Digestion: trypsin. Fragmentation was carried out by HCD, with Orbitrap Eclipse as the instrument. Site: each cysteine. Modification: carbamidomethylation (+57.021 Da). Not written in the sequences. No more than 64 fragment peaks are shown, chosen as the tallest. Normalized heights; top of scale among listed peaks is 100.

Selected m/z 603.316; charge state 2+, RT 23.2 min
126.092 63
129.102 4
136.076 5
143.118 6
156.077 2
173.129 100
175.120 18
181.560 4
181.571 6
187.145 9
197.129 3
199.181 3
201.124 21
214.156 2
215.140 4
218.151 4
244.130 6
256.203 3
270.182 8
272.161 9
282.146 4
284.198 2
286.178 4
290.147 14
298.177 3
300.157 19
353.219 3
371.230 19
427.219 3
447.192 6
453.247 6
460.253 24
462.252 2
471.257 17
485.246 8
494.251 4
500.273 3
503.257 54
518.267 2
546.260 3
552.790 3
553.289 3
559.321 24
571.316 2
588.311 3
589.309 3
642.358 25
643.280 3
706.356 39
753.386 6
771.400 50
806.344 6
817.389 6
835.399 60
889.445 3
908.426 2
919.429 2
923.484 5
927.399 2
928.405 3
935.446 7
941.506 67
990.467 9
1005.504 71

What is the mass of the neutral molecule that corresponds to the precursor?
Neutral mass: 1204.617 Da; formula: (m/z − 1.00728) × 2.

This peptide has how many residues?
Its length is 9 residues.

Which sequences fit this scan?
* TVK(ac)EM(ox)VK(ac)DR 0.90

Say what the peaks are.
126.092 → imm K(ac)-17
143.118 → imm K(ac)
173.129 → a2
175.120 → y1
201.124 → b2
270.182 → int. VK(ac)
272.161 → int. K(ac)E-28
282.146 → int. K(ac)E-18
290.147 → y2
300.157 → int. K(ac)E
353.219 → b3-18
371.230 → b3
447.192 → int. K(ac)EM(ox)
460.253 → y3
471.257 → y7-64^2
494.251 → y7-18^2
500.273 → b4
503.257 → y7^2
546.260 → int. VK(ac)EM(ox)
552.790 → y8^2
553.289 → y8^2+i
559.321 → y4
571.316 → precursor-64^2
642.358 → y5-64
706.356 → y5
771.400 → y6-64
817.389 → y6-18
835.399 → y6
941.506 → y7-64
1005.504 → y7